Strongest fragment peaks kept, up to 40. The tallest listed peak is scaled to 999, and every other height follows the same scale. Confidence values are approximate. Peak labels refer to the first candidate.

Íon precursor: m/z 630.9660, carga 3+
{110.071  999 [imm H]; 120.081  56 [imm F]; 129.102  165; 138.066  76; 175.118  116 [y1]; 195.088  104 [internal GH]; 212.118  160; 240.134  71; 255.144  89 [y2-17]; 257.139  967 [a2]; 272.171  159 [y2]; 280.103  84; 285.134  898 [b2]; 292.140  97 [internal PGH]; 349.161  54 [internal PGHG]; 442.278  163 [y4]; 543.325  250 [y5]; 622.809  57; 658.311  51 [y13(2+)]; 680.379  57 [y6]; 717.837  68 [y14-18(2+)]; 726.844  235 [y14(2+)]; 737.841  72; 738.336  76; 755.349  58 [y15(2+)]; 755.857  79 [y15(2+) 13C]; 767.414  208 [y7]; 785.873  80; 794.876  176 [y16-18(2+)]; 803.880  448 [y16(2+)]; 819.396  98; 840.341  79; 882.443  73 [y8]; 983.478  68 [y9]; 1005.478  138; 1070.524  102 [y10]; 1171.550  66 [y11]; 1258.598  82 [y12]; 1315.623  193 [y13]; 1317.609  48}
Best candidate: HFPGHGSTSTDSHTGLPR (firm, 99%)
Elemental formula: C80H119N27O27 | Precursor mass error: -0.4 ppm | Bonds covered: 15 of 17 | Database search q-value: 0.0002 | Precursor neutral mass: 1889.876 Da

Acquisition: The protease here was trypsin. Data were collected on Q Exactive HF.